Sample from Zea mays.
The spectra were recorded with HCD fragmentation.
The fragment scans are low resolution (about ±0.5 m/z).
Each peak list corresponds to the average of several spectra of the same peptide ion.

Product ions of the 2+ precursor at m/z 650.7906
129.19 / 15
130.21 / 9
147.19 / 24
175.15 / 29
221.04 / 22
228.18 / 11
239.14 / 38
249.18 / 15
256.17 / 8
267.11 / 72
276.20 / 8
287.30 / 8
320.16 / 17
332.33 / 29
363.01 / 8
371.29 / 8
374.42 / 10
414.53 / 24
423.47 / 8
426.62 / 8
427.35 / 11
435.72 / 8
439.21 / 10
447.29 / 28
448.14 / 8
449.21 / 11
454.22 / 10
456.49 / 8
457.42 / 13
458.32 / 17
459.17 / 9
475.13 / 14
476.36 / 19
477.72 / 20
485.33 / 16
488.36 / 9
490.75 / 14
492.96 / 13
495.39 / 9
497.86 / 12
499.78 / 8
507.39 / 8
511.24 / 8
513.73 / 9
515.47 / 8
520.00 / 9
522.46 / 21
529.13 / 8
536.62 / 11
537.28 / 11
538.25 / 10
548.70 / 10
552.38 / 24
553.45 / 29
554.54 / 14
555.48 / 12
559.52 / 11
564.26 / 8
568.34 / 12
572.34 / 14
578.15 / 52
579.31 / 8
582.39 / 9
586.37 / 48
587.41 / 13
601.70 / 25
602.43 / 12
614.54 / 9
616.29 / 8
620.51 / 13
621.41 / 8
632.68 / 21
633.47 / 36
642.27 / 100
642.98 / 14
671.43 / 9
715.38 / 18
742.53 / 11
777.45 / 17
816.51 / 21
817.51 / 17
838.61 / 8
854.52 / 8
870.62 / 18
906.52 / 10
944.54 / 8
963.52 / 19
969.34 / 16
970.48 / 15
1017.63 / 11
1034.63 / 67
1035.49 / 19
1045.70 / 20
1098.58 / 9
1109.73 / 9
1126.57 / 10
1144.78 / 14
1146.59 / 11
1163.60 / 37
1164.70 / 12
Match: HEAFTHMDGQK, probability 99%
Formula: C55H81N17O18S | Share of listed intensity explained: 42% | Cleavages seen: 8 of 10 | Order not shown by the fragments: H6-M7, G9-Q10
Interpreted peaks:
parent-H2O++	642.27
b2	267.11
y9	1034.63
y5 or b10++	578.15
b5	586.37
a2	239.14
y10	1163.60
y3	332.33
y4	447.29
y1	147.19
y7	816.51
y9 iso1	1035.49
y8	963.52
y6	715.38
b3-H2O	320.16
b4	485.33
b2-H2O	249.18
y1-H2O	129.19
b5 iso1	587.41
b5-H2O	568.34
y10 iso1	1164.70
y10-NH3	1146.59
y10++	582.39
y4 iso1	448.14
b7	854.52